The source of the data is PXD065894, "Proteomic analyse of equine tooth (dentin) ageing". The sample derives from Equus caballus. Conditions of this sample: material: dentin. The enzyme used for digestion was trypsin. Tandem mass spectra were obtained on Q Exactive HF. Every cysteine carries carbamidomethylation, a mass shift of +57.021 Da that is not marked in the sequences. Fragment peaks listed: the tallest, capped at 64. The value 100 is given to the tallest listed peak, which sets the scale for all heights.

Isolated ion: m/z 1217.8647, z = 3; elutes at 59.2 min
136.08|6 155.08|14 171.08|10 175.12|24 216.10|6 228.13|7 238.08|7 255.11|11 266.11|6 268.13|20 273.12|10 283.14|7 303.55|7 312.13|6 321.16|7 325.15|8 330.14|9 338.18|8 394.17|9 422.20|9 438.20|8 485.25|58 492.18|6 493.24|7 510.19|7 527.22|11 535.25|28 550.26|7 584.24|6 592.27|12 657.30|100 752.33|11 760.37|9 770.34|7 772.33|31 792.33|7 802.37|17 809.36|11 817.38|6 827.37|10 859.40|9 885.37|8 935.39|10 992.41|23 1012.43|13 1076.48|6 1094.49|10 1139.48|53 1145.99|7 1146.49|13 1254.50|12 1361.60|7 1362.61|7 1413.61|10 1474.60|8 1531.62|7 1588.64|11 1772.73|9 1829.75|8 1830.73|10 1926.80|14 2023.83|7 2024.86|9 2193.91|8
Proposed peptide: GSQGSQGPAGPP(ox)GPP(ox)GPP(ox)GPPGPSGGGYDFGYDGDFYR
Match confidence: uncertain, 60%
Next best: none close
Neutral mass: 3650.572 Da
Assignments:
136.08|6 [Y immonium] 155.08|14 [GP internal] 171.08|10 [P(ox)G internal] 175.12|24 [y1] 216.10|6 [SQ internal] 228.13|7 [unassigned] 238.08|7 [unassigned] 255.11|11 [b3-H2O] 266.11|6 [unassigned] 268.13|20 [GPP(ox) internal] 273.12|10 [b3] 283.14|7 [QGP internal] 303.55|7 [unassigned] 312.13|6 [b4-H2O] 321.16|7 [y2-NH3] 325.15|8 [GPP(ox)G internal] 330.14|9 [b4] 338.18|8 [y2] 394.17|9 [unassigned] 422.20|9 [P(ox)GPPG internal] 438.20|8 [P(ox)GPP(ox)G internal] 485.25|58 [y3] 492.18|6 [unassigned] 493.24|7 [PAGPP(ox)G internal] 510.19|7 [unassigned] 527.22|11 [b6-H2O] 535.25|28 [PP(ox)GPP(ox)G internal] 550.26|7 [unassigned] 584.24|6 [b7-H2O] 592.27|12 [unassigned] 657.30|100 [y5] 752.33|11 [b9-H2O] 760.37|9 [unassigned] 770.34|7 [b9] 772.33|31 [y6] 792.33|7 [unassigned] 802.37|17 [unassigned] 809.36|11 [b10-H2O] 817.38|6 [unassigned] 827.37|10 [b10] 859.40|9 [unassigned] 885.37|8 [unassigned] 935.39|10 [y7] 992.41|23 [y8] 1012.43|13 [y19 2+] 1076.48|6 [b13-H2O] 1094.49|10 [b13] 1139.48|53 [y9] 1145.99|7 [y22 2+] 1146.49|13 [y22 2+ isotope] 1254.50|12 [y10] 1361.60|7 [b16] 1362.61|7 [b16 isotope] 1413.61|10 [unassigned] 1474.60|8 [y12] 1531.62|7 [y13] 1588.64|11 [y14] 1772.73|9 [y16] 1829.75|8 [y17] 1830.73|10 [unassigned] 1926.80|14 [y18] 2023.83|7 [y19] 2024.86|9 [unassigned] 2193.91|8 [y21]